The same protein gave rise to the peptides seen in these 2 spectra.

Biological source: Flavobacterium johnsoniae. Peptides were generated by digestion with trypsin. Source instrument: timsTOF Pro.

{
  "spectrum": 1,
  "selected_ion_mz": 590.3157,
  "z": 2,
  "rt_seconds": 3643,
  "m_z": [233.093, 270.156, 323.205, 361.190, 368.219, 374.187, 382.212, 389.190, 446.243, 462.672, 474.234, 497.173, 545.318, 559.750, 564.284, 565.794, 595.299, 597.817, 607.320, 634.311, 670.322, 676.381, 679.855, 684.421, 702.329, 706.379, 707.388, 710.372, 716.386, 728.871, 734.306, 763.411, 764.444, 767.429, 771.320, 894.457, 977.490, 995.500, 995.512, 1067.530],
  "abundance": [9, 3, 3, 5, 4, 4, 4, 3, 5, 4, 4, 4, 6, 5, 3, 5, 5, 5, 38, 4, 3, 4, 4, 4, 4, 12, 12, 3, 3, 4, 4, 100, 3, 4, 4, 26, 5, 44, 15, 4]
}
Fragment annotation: 607.320 [y(5)], 706.379 [y(6) +V], 763.411 [y(7) +G], 382.212 [y(7)++], 894.457 [y(8) +M], 995.500 [y(9) +T], 474.234 [b(5)], 977.490 [y(9)-H2O], 446.243 [a(5)], 233.093 [internal TM]
Leading candidate: AITMGVSTIMR
Confidence: firm

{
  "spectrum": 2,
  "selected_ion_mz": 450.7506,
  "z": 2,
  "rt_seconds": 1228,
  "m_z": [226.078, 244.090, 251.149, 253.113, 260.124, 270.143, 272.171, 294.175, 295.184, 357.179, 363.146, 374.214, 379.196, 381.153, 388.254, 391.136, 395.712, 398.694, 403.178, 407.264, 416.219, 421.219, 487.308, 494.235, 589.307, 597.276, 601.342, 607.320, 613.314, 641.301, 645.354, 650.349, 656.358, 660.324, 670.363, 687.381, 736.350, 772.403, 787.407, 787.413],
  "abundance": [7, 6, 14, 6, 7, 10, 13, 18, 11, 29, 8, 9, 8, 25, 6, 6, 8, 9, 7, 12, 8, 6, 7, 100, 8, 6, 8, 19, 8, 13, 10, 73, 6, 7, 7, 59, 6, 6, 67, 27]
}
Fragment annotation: 407.264 [y(3) +IFK], 650.349 [y(5) +NE], 787.407 [y(6) +H], 251.149 [b(2) +IH], 494.235 [b(4) +NE], 607.320 [b(5) +I], 589.307 [b(5)-H2O], 244.090 [internal NE], 381.153 [internal HNE]
Leading candidate: IHNEIFK
Confidence: good

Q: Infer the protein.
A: Glucosamine-6-phosphate deaminase (nagB, A0A1M5IBR7).

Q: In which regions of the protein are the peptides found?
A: IHNEIFK (51-57), AITMGVSTIMR (235-245).

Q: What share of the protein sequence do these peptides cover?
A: Residue count: 18 covered of 670 total (3%).